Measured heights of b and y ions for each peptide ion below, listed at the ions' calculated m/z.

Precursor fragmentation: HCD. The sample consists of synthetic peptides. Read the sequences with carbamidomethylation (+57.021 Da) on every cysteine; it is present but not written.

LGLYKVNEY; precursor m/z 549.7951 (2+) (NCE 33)
171.113 519 b2
182.081 999 y1
284.197 250 b3
311.124 60 y2
425.167 100 y3
447.260 80 b4
464.742 30 y7^2
524.235 70 y4
575.355 50 b5
652.330 559 y5
674.424 180 b6
788.466 150 b7
815.393 769 y6
917.509 210 b8
928.477 220 y7
985.499 599 y8

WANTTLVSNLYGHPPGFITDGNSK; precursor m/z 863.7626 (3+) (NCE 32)
147.113 50 y1
234.145 100 y2
258.124 230 b2
348.188 20 y3
372.167 110 b3
405.209 230 y4
473.214 20 b4
520.236 80 y5
566.785 230 y11^2
574.262 20 b5
621.284 130 y6
635.315 40 y12^2
663.826 30 y13^2
729.362 40 b13^2
734.368 40 y7
745.357 60 y14^2
801.899 20 y15^2
826.415 20 b15^2
854.926 20 b16^2
858.921 50 y16^2
881.436 20 y8
902.437 190 y17^2
938.458 90 y9
951.971 180 y18^2
1008.513 110 y19^2
1035.510 180 y10
1059.037 80 y20^2
1100.573 20 b10
1109.561 40 y21^2
1132.563 999 y11
1166.582 60 y22^2
1202.101 30 y23^2
1269.622 40 y12
1326.644 110 y13
1489.707 70 y14
1602.791 20 y15
1803.866 20 y17

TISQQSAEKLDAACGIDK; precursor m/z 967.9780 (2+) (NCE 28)
262.140 250 y2
432.245 125 y4
592.276 125 y5
734.350 250 y7
849.377 250 y8
860.912 999 y16^2
962.461 250 y9
1090.556 125 y10
1201.606 250 b11
1377.668 250 y13

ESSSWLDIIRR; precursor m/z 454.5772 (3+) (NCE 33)
175.119 350 y1
279.198 549 y4^2
331.220 20 y2
336.711 250 y5^2
393.253 939 y6^2
444.304 30 y3
486.293 999 y7^2
529.809 769 y8^2
557.388 70 y4
573.325 659 y9^2
616.841 250 y10^2
672.415 100 y5
785.499 60 y6

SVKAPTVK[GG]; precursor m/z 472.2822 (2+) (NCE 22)
187.108 280 b2
261.156 999 y1
315.203 70 b3
360.224 190 y2
379.232 140 y6^2
386.240 270 b4
461.272 50 y3
483.293 40 b5
558.325 290 y4
584.340 100 b6
629.362 280 y5
683.409 659 b7
757.457 679 y6

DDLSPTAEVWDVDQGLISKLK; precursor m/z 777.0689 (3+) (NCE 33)
147.113 161 y1
231.061 758 b2
260.197 195 y2
344.145 746 b3
388.292 115 y3
431.177 448 b4
475.324 321 y4
550.837 34 y10^2
588.408 207 y5
701.390 126 y12^2
750.925 138 y13^2
758.513 310 y7
815.446 115 y14^2
850.965 230 y15^2
886.572 264 y8
901.488 172 y16^2
950.015 999 y17^2
993.531 264 y18^2
1001.599 459 y9
1100.667 287 y10
1215.694 505 y11
1401.774 712 y12
1629.885 46 y14

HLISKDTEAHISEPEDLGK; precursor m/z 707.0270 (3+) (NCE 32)
147.113 373 y1
204.134 477 y2
251.150 999 b2
317.218 313 y3
364.234 209 b3
432.245 104 y4
562.783 104 y10^2
566.791 492 b10^2
623.333 75 b11^2
658.341 567 y6
731.370 104 b13^2
874.415 611 y8
878.423 313 y16^2
901.931 194 b16^2
934.965 537 y17^2
987.499 358 y9
991.507 209 y18^2
995.516 343 b9
1124.558 89 y10
1195.595 89 y11

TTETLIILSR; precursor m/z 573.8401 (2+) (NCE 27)
203.103 549 b2
262.151 180 y2
332.145 110 b3
375.235 320 y3
408.271 10 y7^2
433.193 160 b4
472.792 20 y8^2
488.319 699 y4
523.316 40 y9^2
546.277 120 b5
601.403 999 y5
659.361 70 b6
714.487 440 y6
772.445 30 b7
815.535 659 y7
944.578 899 y8
1045.625 40 y9

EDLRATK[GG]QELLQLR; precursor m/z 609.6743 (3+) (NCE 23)
175.119 140 y1
245.077 70 b2
288.203 160 y2
386.240 70 y6^2
416.262 370 y3
450.269 80 y7^2
464.746 200 b7^2
528.775 370 b8^2
529.346 719 y4
571.338 120 y8^2
585.299 100 b5
593.297 649 b9^2
642.430 649 y5
649.839 490 b10^2
686.347 240 b6
706.381 200 b11^2
770.410 999 b12^2
771.472 559 y6
791.973 150 y12^2
899.531 490 y7
928.485 160 b7

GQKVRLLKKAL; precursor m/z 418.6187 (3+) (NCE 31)
132.102 260 y1
186.087 270 b2
203.139 200 y2
285.180 60 b5^2
331.234 130 y3
341.722 20 b6^2
421.303 100 y7^2
459.329 80 y4
462.311 70 b8^2
470.837 410 y8^2
526.359 230 b9^2
534.884 999 y9^2
561.877 160 b10^2
572.413 20 y5
682.436 10 b6
685.497 10 y6
795.520 50 b7
923.615 80 b8

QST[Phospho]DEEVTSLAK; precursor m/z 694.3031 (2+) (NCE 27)
147.113 340 y1
216.098 210 b2
218.150 470 y2
331.234 180 y3
418.266 450 y4
519.314 999 y5
618.382 719 y6
747.425 879 y7
770.224 70 b6
876.467 440 y8
991.494 430 y9
1172.508 100 y10
1259.540 70 y11

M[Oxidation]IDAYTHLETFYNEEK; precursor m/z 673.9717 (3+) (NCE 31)
147.113 240 y1
261.127 280 b2
276.155 310 y2
376.154 140 b3
405.198 120 y3
424.684 70 b7^2
447.191 50 b4
519.241 250 y4
596.271 50 b10^2
610.254 20 b5
655.307 450 y10^2
682.304 350 y5
705.830 290 y11^2
711.302 90 b6
787.362 160 y12^2
822.881 340 y13^2
829.373 260 y6
880.394 999 y14^2
930.420 490 y7
936.936 140 y15^2
1059.463 679 y8
1172.547 549 y9
1309.606 150 y10
1410.654 90 y11

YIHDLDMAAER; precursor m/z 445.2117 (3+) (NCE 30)
175.119 390 y1
188.103 40 y3^2
223.622 50 y4^2
265.124 20 b4^2
277.155 30 b2
289.142 20 y5^2
304.162 220 y2
375.199 949 y3
379.179 110 b6^2
414.214 140 b3
446.236 999 y4
529.241 250 b4
577.276 220 y5
642.325 80 b5
692.303 50 y6
757.352 450 b6
888.392 80 b7
920.414 20 y8